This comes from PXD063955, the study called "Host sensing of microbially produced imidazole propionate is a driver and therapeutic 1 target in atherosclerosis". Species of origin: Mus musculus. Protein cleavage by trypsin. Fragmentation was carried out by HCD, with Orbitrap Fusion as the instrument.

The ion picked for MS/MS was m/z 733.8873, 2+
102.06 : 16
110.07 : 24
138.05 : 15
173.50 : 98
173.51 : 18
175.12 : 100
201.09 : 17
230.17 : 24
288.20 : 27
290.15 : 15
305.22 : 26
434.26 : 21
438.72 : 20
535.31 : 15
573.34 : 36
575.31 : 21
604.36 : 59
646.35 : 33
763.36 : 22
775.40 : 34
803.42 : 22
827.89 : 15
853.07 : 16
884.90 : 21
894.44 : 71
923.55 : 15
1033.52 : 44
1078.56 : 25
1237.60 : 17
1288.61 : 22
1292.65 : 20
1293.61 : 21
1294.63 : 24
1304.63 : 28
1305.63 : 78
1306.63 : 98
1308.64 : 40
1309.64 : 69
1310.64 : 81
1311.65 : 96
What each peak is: y1 at 175.12, b5 at 894.44, y9 at 1033.52, y5 at 573.34, whole tag at 305.22, b7 at 1078.56, y7 at 803.42, b1 at 434.26, b9 at 1292.65, Imm-E at 102.06, b2 at 535.31, y2 at 290.15
First choice: (tmtpro)-ETETELAVDR (very high)
Mods: a TMTpro tag on the N-terminus; Elemental formula: C55[13C]7H104N14[15N]2O24; Calculated monoisotopic mass: 1465.7585 Da; Error: +1.1 ppm; Explained intensity: 28%; Bonds covered: 7 of 9; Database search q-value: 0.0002; Protein match: Coordinator of PRMT5 and differentiation stimulator (Coprs, Q9CQ13); Protein positions: 35-44; Taxon: Mus musculus; Observed mass: 1465.760 Da